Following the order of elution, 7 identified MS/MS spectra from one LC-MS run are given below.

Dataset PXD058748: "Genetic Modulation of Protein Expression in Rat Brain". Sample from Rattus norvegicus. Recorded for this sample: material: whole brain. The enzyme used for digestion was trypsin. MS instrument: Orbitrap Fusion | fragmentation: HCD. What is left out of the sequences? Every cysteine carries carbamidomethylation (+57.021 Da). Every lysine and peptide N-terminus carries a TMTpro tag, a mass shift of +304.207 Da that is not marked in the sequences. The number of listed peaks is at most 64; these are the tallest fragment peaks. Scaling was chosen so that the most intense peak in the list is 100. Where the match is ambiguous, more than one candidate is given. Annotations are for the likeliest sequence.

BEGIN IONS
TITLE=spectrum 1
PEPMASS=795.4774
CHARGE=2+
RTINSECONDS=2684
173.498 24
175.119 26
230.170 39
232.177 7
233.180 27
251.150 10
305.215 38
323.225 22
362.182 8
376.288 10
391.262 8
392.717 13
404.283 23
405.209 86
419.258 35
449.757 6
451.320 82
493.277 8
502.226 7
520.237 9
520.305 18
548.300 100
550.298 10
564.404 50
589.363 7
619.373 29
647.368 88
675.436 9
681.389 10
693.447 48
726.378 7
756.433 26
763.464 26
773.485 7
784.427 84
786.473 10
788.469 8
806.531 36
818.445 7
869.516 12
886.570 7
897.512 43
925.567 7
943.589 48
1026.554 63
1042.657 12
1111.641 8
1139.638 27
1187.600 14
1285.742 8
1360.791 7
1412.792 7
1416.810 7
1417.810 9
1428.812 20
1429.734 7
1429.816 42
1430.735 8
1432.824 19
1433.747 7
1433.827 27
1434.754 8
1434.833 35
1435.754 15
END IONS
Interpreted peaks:
internal HL 251.15
whole tag 305.22
a1 391.26
b4++ 392.72
b1 419.26
y1 451.32
internal HLEI 493.28
a2 520.31
b2 548.30
y2 564.40
a3 619.37
b3 647.37
y3-H2O 675.44
y3 693.45
a4 756.43
b4 784.43
prec-H2O++ 786.47
y4 806.53
a5 869.52
b5 897.51
y5 943.59
b6 1026.55
y6 1042.66
a7 1111.64
b7 1139.64
Best match: NEVHLEIK
Certainty: very strong, 99%
Alternative assignments: none found
Modified residues: only the fixed ones | Cleavages seen: 7 of 7 | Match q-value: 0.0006

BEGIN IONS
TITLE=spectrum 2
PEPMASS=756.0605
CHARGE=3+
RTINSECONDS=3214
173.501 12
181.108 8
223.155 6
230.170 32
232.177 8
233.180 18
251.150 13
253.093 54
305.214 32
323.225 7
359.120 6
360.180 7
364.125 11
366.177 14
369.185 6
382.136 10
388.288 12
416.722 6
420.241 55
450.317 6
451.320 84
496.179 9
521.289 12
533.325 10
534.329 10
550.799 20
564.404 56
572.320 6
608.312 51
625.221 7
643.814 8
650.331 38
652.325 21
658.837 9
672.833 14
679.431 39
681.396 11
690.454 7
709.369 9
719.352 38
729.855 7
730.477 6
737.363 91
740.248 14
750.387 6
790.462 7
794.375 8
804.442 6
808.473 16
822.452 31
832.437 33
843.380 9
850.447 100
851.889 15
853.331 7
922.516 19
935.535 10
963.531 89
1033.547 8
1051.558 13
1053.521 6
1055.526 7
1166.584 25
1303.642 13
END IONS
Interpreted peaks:
internal LH-CO 223.16
internal LH 251.15
internal HD 253.09
whole tag 305.21
internal DEN 359.12
internal HDE-H2O 364.13
internal LHD 366.18
internal HDE 382.14
b1 420.24
y1 451.32
internal HDEN 496.18
b2 521.29
b7++ 550.80
y2 564.40
b8++ 608.31
y8-NH3++ 643.81
b3 650.33
y8++ 652.33
b9++ 672.83
y3 679.43
a4 709.37
b4-H2O 719.35
b10++ 729.86
b4 737.36
prec-NH3+++ 750.39
y4-H2O 790.46
b11++ 794.38
y4 808.47
a5 822.45
b5-H2O 832.44
b12-NH3++ 843.38
b5 850.45
b12++ 851.89
y5 922.52
a6 935.54
b6 963.53
y6-H2O 1033.55
y6 1051.56
y7 1166.58
y8 1303.64
Best match: DTESLLHDENEDLK
Certainty: very strong, 99%
Alternative assignments: none found
Modified residues: only the fixed ones | Cleavages seen: 13 of 13 | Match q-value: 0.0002

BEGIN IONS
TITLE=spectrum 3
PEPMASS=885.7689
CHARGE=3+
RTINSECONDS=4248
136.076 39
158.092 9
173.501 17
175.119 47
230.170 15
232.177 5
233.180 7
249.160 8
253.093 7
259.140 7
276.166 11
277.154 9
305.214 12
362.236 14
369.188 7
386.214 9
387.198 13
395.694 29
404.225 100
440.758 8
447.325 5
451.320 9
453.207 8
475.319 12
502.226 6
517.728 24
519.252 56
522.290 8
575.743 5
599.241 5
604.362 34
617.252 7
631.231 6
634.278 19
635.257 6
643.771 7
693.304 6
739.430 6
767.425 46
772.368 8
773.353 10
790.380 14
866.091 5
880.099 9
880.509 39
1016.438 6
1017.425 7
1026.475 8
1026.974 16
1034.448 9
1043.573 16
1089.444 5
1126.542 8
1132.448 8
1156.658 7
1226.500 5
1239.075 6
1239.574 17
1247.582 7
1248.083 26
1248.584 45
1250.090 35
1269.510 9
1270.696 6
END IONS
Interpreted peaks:
imm. Y 136.08
y1-NH3 158.09
y1 175.12
internal YL-CO 249.16
internal HD 253.09
y2-NH3 259.14
y2 276.17
internal YL 277.15
whole tag 305.21
b1 362.24
y3-H2O 386.21
y3-NH3 387.20
y6++ 395.69
y3 404.23
a2 447.33
y7++ 453.21
b2 475.32
y4-NH3 502.23
y8++ 517.73
y4 519.25
b3 604.36
y5-NH3 617.25
y5 634.28
y10-NH3++ 635.26
y10++ 643.77
y11++ 693.30
a4 739.43
b4 767.43
y6-H2O 772.37
y6-NH3 773.35
y6 790.38
prec-NH3+++ 880.10
b5 880.51
y8-H2O 1016.44
y8-NH3 1017.43
y16++ 1026.48
y16++ 13C 1026.97
y8 1034.45
b6 1043.57
b16++ 1126.54
y9-NH3 1132.45
b7 1156.66
y10-NH3 1269.51
b8 1270.70
Best match: GLEYLYLNVHDEDRDDQTR
Certainty: very strong, 99%
Alternative assignments: none found
Modified residues: only the fixed ones | Cleavages seen: 17 of 18 | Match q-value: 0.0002

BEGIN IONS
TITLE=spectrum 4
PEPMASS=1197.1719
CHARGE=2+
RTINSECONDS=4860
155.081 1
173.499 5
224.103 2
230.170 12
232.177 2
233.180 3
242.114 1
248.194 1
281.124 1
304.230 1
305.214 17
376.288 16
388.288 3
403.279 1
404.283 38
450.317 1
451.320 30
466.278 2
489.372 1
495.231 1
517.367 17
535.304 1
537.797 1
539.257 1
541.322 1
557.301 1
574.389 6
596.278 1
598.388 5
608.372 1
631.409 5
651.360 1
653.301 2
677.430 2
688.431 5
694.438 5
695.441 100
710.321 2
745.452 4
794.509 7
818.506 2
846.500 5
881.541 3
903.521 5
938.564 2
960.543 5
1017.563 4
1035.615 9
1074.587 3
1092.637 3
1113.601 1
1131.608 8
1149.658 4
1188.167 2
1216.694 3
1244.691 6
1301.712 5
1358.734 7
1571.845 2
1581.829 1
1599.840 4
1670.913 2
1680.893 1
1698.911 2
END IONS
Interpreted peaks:
internal GP 155.08
internal PGS-H2O 224.10
internal PGS 242.11
whole tag 305.21
a1 376.29
b1 404.28
y1 451.32
a2 489.37
b2 517.37
b3 574.39
y2 598.39
b4 631.41
y3-H2O 677.43
b5 688.43
y3 695.44
b6 745.45
y4 794.51
a7 818.51
b7 846.50
y5 881.54
b8 903.52
y6 938.56
b9 960.54
b10 1017.56
y7 1035.62
b11 1074.59
y8 1092.64
b12-H2O 1113.60
b12 1131.61
y9 1149.66
prec-H2O++ 1188.17
a13 1216.69
b13 1244.69
b14 1301.71
b15 1358.73
a18 1571.85
b18-H2O 1581.83
b18 1599.84
a19 1670.91
b19-H2O 1680.89
b19 1698.91
Best match: VLGGGGTGGGGGLGGPGSVPFK
Certainty: very strong, 99%
Alternative assignments: none found
Modified residues: only the fixed ones | Cleavages seen: 21 of 21 | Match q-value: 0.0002

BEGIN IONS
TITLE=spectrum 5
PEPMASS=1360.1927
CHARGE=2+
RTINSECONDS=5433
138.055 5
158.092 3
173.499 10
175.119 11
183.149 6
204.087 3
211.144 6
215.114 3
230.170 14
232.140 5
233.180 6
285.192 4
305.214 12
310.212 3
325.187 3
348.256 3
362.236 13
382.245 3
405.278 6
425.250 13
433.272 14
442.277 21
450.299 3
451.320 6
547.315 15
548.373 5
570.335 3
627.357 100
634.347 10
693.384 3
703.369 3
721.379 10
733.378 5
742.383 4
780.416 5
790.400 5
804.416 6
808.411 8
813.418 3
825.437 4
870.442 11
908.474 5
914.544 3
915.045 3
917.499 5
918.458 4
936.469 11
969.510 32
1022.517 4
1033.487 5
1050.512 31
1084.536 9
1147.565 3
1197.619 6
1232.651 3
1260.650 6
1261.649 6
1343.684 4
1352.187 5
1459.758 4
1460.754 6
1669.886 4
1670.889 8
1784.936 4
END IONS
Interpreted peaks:
y1-NH3 158.09
y1 175.12
internal PL-CO 183.15
internal PL 211.14
y2-NH3 215.11
y2 232.14
whole tag 305.21
internal PLV 310.21
internal NPL 325.19
b1 362.24
a2 405.28
y4-NH3 425.25
b2 433.27
y4 442.28
b3 547.32
y5 570.34
y6 627.36
b4 634.35
a5 693.38
b5-H2O 703.37
b5 721.38
y7 742.38
a6 780.42
b6-H2O 790.40
b6 808.41
y8 813.42
y9 870.44
a7 908.47
b7-H2O 918.46
b7 936.47
y10 969.51
a8 1022.52
b8-NH3 1033.49
b8 1050.51
y11 1084.54
b9 1147.57
y12 1197.62
a10 1232.65
b10 1260.65
b10 13C 1261.65
y14 1459.76
y14 13C 1460.75
y16 1669.89
Best match: GANSSSQNPLVYLDVGADGQPLGR
Certainty: strong, 90%
Alternative assignments: none found
Modified residues: only the fixed ones | Cleavages seen: 21 of 23 | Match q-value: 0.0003

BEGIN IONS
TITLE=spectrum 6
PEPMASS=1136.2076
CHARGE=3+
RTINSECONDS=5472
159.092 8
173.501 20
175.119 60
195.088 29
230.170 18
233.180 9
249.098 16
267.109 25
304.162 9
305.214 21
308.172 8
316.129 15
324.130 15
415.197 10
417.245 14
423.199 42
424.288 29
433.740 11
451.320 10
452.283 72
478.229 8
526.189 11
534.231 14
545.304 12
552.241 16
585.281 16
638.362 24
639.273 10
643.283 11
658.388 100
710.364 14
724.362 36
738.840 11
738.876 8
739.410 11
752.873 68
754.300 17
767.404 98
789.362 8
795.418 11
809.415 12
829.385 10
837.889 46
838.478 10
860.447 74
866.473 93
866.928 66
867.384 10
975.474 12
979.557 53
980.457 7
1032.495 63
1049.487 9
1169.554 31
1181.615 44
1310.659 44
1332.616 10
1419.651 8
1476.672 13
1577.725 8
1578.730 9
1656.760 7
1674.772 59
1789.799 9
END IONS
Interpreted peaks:
imm. W 159.09
y1 175.12
internal HG 195.09
internal EH-H2O 249.10
internal EH 267.11
y2 304.16
whole tag 305.21
internal HGI 308.17
internal WE 316.13
internal EHG 324.13
internal WEV 415.20
y3 417.25
internal HGID 423.20
a1 424.29
b1 452.28
y4 545.30
y10++ 585.28
b2 638.36
internal PTGSYH 643.28
y5 658.39
b9++ 724.36
y13++ 738.84
a3 739.41
b10++ 752.87
b3 767.40
y14++ 789.36
b11++ 809.42
y15++ 837.89
a4 838.48
y7 860.45
b4 866.47
b12++ 866.93
y8 975.47
b5 979.56
y18++ 980.46
y9 1032.50
y10 1169.55
b7 1181.62
b8 1310.66
y11 1332.62
y12 1419.65
y13 1476.67
y14 1577.73
y14 13C 1578.73
y15-H2O 1656.76
y15 1674.77
y16 1789.80
Best match: FWEVISDEHGIDPTGSYHGDSDLQLER
Certainty: very strong, 99%
Alternative assignments: none found
Modified residues: only the fixed ones | Cleavages seen: 24 of 26 | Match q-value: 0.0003

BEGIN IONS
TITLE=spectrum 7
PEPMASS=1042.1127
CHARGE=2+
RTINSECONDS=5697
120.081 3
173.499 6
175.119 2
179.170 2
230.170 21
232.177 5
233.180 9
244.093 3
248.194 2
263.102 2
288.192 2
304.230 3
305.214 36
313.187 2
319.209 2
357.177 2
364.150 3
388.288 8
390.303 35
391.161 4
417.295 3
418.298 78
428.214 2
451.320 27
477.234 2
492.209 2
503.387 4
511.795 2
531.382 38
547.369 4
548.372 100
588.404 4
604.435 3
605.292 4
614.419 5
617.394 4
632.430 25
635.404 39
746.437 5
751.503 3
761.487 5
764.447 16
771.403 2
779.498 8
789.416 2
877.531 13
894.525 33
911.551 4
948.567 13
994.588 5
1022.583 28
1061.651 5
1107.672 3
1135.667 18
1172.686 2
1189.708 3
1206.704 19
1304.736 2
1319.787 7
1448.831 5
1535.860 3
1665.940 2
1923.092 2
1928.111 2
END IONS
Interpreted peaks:
imm. F 120.08
internal DQ 244.09
internal FD 263.10
whole tag 305.21
internal QLA 313.19
internal DQL 357.18
internal TFD 364.15
a1 390.30
internal FDQ 391.16
b1 418.30
internal DQLA 428.21
y1 451.32
internal LTFD 477.23
internal TFDQ 492.21
a2 503.39
b2 531.38
y2 548.37
a3 604.44
b3-H2O 614.42
y3-H2O 617.39
b3 632.43
y3 635.40
y4-H2O 746.44
a4 751.50
b4-H2O 761.49
y4 764.45
b4 779.50
y5 877.53
b5 894.53
y6 948.57
a6 994.59
b6 1022.58
y7 1061.65
a7 1107.67
b7 1135.67
y8-NH3 1172.69
y8 1189.71
b8 1206.70
y9 1304.74
b9 1319.79
b10 1448.83
b11 1535.86
y12 1665.94
Best match: ILTFDQLALESPK
Certainty: very strong, 99%
Alternative assignments: none found
Modified residues: only the fixed ones | Cleavages seen: 12 of 12 | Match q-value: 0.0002